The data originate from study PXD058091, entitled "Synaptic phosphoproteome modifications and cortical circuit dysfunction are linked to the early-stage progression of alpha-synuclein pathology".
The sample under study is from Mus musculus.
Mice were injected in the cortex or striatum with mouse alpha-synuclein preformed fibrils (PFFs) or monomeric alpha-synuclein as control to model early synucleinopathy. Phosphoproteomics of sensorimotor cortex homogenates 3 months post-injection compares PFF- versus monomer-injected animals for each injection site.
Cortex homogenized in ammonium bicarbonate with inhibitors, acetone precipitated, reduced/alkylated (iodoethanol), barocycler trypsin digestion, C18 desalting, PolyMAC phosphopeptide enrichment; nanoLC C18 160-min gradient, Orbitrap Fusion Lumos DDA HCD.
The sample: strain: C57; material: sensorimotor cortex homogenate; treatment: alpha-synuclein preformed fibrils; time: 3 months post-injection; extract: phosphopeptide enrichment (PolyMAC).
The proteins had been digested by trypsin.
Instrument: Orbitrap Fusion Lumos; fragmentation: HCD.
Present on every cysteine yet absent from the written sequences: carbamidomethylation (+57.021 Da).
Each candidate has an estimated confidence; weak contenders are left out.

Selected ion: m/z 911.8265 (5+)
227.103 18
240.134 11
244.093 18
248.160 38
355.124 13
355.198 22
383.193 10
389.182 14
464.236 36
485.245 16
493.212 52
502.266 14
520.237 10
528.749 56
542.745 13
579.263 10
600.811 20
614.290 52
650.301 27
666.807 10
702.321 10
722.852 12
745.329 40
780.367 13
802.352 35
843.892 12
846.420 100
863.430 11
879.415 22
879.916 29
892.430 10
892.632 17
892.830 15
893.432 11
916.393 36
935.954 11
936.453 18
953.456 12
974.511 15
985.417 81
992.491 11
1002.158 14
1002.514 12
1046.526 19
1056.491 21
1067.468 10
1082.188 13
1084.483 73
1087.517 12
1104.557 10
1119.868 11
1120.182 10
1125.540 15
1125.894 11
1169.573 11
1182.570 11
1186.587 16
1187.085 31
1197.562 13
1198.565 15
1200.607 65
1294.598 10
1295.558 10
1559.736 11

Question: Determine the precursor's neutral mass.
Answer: Take the m/z, subtract 1.00728, multiply what remains by 5, and you get 4554.096 Da.

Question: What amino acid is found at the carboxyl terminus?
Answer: That is lysine (K).

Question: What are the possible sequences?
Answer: NRDVEMGNS[Phospho]VIEENEMKKPYQLIAQDNEPEKPVADSETK (confidence 99%)

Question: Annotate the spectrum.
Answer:
227.10  internal EP
244.09  internal EN
248.16  y2
355.20  internal PEK
383.19  internal PVAD
389.18  internal EMK
464.24  y4
485.25  b4
493.21  b9-H3PO4²⁺
502.27  internal PYQL
542.75  b10-H3PO4²⁺
579.26  y5
600.81  y11²⁺
614.29  b5
650.30  y6
745.33  b6
802.35  b7
843.89  y15²⁺
846.42  y8
879.42  y16²⁺
879.92  y16²⁺+i
916.39  b8
935.95  y17²⁺
936.45  y17²⁺+i
974.51  y9
985.42  b9-H3PO4
992.49  y18²⁺
1084.48  b10-H3PO4
1087.52  y28³⁺
1186.59  y21²⁺
1187.09  y21²⁺+i
1197.56  b11-H3PO4
1198.57  b11-H3PO4+i
1200.61  y11
1295.56  b11

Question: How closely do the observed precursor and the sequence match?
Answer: With a calculated m/z of 911.8259, the error comes to +0.6 ppm.